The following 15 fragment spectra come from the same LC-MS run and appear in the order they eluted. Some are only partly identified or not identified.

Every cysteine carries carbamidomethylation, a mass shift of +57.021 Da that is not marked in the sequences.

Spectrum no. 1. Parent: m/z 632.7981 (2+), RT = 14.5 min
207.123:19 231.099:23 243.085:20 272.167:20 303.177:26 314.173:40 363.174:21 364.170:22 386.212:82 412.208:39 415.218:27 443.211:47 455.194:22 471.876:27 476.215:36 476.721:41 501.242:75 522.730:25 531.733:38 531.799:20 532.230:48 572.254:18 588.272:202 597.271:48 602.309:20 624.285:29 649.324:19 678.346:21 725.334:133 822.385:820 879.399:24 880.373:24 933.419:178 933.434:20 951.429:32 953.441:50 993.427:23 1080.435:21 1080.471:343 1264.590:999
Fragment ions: none made
What it could be: not identified

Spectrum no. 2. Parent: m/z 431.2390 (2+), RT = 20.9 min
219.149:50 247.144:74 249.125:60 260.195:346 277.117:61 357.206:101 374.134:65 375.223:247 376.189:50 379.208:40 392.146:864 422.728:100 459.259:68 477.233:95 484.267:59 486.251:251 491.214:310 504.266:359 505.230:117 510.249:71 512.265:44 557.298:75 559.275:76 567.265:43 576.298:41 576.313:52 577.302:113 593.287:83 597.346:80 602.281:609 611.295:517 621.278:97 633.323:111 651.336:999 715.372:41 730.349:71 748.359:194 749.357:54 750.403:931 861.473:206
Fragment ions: none made
What it could be: no confident match

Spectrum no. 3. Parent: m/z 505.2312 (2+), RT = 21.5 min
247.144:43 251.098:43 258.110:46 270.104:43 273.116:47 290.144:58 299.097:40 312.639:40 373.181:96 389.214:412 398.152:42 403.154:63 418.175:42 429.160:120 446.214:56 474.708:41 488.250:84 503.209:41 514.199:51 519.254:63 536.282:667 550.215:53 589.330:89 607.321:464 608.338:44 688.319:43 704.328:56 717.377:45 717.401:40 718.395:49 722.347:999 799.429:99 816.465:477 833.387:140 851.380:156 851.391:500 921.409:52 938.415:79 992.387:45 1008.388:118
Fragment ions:
  722.347 y(6)+
  536.282 y(4)+
  851.391 y(7)+
  607.321 y(5)+
  389.214 y(3)+
  833.387 y(7)-H2O+
  938.415 y(8)+
  519.254 y(4)-NH3+
  290.144 y(2)+
  704.328 y(6)-H2O+
  273.116 y(2)-NH3+
  247.144 internal-FV
  270.104 b(3)-H2O+
What it could be: {"ASEDAFVDR": 0.99}
Order taken from the database: D8-R9

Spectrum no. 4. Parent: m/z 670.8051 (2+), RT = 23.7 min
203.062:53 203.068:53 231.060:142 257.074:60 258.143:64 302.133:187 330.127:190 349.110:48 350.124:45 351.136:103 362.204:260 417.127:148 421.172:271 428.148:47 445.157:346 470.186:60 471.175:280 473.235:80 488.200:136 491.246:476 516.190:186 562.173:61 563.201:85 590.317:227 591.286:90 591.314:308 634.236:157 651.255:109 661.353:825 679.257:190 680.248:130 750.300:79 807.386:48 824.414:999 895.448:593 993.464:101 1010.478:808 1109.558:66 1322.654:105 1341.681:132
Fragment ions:
  824.414 y(7)+
  661.353 y(6)+
  1010.478 y(9)+
  895.448 y(8)+
  491.246 y(4)+
  445.157 b(4)+
  421.172 internal-DAYA
  362.204 y(3)+
  590.317 y(5)+
  679.257 b(6)+
  330.127 b(3)+
  302.133 a(3)+
  516.190 b(5)+
  231.060 b(2)+
  488.200 a(5)+
  993.464 y(9)-NH3+
  473.235 y(4)-H2O+
  750.300 b(7)+
  1109.558 y(10)+
  258.143 y(2)-NH3+
  203.068 a(2)+
  807.386 y(7)-NH3+
What it could be: {"DDVDAYAVESQK picked at isotope +1": 0.90}
Order taken from the database: S10-K12

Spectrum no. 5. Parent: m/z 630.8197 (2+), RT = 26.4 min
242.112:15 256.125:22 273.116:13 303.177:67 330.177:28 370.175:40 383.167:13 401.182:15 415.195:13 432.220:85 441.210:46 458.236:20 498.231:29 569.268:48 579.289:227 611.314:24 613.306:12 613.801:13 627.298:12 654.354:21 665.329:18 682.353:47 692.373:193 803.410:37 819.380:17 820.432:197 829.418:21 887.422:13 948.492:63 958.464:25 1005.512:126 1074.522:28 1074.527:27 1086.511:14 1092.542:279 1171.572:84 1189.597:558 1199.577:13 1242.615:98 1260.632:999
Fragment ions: none made
What it could be: not identified

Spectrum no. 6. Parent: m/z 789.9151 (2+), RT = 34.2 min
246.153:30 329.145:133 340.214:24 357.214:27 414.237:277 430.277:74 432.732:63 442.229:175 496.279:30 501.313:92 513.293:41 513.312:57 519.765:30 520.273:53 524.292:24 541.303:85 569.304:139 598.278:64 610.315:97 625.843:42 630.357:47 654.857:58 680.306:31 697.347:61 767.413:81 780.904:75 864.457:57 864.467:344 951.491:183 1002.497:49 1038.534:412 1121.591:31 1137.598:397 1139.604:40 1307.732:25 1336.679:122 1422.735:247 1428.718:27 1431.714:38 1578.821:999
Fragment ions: none made
What it could be: no reliable match

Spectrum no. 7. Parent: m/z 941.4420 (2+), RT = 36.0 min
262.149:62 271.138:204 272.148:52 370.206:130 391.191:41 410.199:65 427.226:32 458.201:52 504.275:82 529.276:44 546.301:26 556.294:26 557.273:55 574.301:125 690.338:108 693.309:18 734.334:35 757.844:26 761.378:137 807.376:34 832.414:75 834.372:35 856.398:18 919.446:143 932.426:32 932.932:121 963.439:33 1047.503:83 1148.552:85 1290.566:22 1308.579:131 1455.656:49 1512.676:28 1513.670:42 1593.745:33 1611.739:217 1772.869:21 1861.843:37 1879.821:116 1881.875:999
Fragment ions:
  1881.875 p+
  1611.739 y(15)+
  271.138 b(3)+
  919.446 y(9)+
  761.378 y(7)+
  1308.579 y(12)+
  370.206 b(4)+
  574.301 b(6)+
  932.932 p-NH3++
  690.338 y(6)+
  1148.552 y(11)+
  1047.503 y(10)+
  504.275 y(4)+
  832.414 y(8)+
  410.199 b(5)-NH3+
  262.149 y(2)+
  557.273 b(6)-NH3+
  1455.656 y(13)+
  1513.670 y(14)+ iso1
  391.191 y(3)+
  734.334 b(7)+
  963.439 b(9)+
  1593.745 y(15)-H2O+
  427.226 b(5)+
  932.426 p-H2O++
  1512.676 y(14)+
  556.294 b(6)-H2O+
  546.301 a(6)+
What it could be: {"NGVVGFCTQSAADALESR": 0.99}
Order taken from the database: N1-V3, D13-A14, S17-R18

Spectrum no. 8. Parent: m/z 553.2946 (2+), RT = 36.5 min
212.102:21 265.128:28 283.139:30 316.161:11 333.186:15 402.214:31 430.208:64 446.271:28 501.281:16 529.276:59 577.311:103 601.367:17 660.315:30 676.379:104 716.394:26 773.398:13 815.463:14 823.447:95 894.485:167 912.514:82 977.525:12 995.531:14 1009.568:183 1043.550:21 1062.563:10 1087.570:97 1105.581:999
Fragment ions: none made
What it could be: unidentified

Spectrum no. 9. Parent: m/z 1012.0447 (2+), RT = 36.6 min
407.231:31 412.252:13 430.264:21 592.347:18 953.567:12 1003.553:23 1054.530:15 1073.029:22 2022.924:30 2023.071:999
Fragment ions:
  2023.071 p+
  407.231 y(3)+
  430.264 b(4)+
  592.347 y(5)+
  412.252 b(4)-H2O+
  953.567 b(9)+
What it could be: {"KSITPEALISFEDGKPYK": 0.60, "another sequence or form": 0.40}

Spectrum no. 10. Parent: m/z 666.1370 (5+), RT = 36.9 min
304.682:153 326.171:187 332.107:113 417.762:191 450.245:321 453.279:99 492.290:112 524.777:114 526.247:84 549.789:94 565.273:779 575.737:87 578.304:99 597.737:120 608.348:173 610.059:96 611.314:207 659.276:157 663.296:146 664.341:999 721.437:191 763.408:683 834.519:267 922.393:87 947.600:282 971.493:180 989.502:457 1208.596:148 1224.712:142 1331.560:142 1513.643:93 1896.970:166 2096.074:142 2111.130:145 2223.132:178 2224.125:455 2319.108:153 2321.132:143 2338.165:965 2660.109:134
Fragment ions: none made
What it could be: unknown

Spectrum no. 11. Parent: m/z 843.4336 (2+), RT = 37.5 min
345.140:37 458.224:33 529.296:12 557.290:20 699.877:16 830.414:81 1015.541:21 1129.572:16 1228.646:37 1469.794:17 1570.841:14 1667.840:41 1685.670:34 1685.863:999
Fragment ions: none made
What it could be: unassigned

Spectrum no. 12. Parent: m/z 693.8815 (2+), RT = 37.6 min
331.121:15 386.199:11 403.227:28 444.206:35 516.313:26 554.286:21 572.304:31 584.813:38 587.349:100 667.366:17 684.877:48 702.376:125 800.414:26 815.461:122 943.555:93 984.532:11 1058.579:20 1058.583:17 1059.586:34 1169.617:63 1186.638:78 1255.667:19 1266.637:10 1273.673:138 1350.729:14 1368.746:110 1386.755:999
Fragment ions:
  1386.755 p+
  1273.673 y(11)+
  702.376 y(6)+
  815.461 y(7)+
  684.877 p-H2O++
  572.304 b(5)+
  403.227 y(3)+
  554.286 b(5)-H2O+
  1255.667 y(11)-H2O+
  667.366 b(6)-H2O+
  386.199 y(3)-NH3+
  984.532 b(9)+
What it could be: {"IDETLIEVALDR": 0.70, "another sequence or form": 0.30}

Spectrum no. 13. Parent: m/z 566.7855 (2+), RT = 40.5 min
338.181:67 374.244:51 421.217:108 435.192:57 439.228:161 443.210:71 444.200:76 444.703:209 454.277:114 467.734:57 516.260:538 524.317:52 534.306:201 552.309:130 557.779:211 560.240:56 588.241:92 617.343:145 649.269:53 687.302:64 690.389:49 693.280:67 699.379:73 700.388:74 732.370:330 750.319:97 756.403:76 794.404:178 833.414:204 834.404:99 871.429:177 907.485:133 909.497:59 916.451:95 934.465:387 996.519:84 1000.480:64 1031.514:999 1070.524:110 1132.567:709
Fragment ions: none made
What it could be: no reliable match

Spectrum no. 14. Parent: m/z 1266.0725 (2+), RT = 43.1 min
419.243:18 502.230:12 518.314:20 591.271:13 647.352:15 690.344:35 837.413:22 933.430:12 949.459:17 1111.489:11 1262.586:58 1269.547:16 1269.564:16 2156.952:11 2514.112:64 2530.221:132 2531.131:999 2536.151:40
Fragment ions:
  2531.131 p+
  1262.586 y(11)+
  690.344 b(7)+
  837.413 b(8)+
  518.314 y(4)+
  419.243 y(3)+
  949.459 y(8)+
  1269.564 b(12)+
  647.352 y(5)+
  591.271 b(6)+
  1111.489 b(10)+
  2156.952 y(19)+
What it could be: {"VGFASEVFNCSAPDTGNMEVLMR": 0.90}
Order taken from the database: V1-A4, S5-E6, N9-C10, S11-A12, P13-T15, G16-M18, L21-R23

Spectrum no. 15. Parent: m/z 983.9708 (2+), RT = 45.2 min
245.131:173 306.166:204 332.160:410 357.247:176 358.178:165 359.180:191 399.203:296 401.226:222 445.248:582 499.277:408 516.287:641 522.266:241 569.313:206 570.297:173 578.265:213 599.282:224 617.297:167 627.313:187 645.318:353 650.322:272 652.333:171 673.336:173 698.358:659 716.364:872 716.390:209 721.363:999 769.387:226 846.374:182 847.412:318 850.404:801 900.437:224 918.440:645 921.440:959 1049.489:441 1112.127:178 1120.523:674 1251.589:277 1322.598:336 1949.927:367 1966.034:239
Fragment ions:
  721.363 y(7)+
  921.440 y(9)+
  716.364 b(7)+
  850.404 y(8)+
  1120.523 y(11)+
  698.358 b(7)-H2O+
  918.440 b(9)+
  516.287 b(5)+
  445.248 b(4)+
  1049.489 y(10)+
  332.160 b(3)+
  645.318 b(6)+
  1322.598 y(13)+
  847.412 b(8)+
  1251.589 y(12)+
  650.322 y(6)+
  522.266 y(4)+
  900.437 b(9)-H2O+
  627.313 b(6)-H2O+
  245.131 internal-ML
  617.297 y(12)-H2O++
What it could be: {"TVMLAEAMAQAEAGAEAFR": 0.99}
Order taken from the database: T1-M3, G14-A15, E16-R19

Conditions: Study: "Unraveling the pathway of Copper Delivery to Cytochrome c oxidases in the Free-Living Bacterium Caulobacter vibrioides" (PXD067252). Sample from Caulobacter vibrioides NA1000. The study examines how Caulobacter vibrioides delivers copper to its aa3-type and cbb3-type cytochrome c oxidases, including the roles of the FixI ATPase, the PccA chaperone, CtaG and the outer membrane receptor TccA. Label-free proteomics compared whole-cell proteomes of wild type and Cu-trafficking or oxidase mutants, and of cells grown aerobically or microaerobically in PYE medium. Conditions of this sample: strain: NA1000; material: whole cells. The proteins underwent trypsin digestion. MS instrument: timsTOF Pro.